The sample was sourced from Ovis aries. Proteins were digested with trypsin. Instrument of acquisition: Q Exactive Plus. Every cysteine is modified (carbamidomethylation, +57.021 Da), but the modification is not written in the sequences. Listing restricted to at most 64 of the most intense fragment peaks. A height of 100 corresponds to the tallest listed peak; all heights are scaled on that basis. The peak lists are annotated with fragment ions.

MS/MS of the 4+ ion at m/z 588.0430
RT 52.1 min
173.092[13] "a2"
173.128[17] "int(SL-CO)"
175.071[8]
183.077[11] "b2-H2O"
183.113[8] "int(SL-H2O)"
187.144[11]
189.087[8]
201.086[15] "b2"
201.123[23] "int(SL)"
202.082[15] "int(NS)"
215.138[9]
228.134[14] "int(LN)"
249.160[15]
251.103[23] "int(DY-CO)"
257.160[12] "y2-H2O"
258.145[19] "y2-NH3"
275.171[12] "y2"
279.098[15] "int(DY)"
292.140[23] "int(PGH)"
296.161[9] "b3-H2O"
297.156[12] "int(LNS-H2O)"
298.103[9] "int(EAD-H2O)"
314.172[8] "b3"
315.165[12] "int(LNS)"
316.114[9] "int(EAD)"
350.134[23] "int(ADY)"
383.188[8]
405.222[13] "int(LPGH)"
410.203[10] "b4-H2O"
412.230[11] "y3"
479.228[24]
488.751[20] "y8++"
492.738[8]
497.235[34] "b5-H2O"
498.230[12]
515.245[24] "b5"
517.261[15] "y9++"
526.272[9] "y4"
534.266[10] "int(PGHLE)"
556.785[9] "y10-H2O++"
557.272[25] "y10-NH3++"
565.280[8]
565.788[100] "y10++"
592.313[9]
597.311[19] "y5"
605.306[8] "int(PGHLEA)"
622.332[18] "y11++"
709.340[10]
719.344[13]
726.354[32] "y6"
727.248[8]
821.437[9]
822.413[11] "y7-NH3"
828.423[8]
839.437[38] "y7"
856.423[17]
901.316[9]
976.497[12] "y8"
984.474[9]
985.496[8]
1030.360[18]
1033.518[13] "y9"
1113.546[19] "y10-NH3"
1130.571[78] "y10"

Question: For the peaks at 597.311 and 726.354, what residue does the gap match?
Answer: The residue mass of glutamate (E) is 129.043, which matches the gap of 129.043.

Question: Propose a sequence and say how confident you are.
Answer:
- EALNSLEADYLPGHLEANHQK [0.99]

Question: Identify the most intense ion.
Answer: The peak at m/z 565.788 belongs to y10++, i.e. the last 10 residues (PGHLEANHQK), charge 2+.

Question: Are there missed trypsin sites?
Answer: The peptide contains none.

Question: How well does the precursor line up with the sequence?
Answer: That is an error of +1.4 ppm, since the calculated m/z is 588.0422.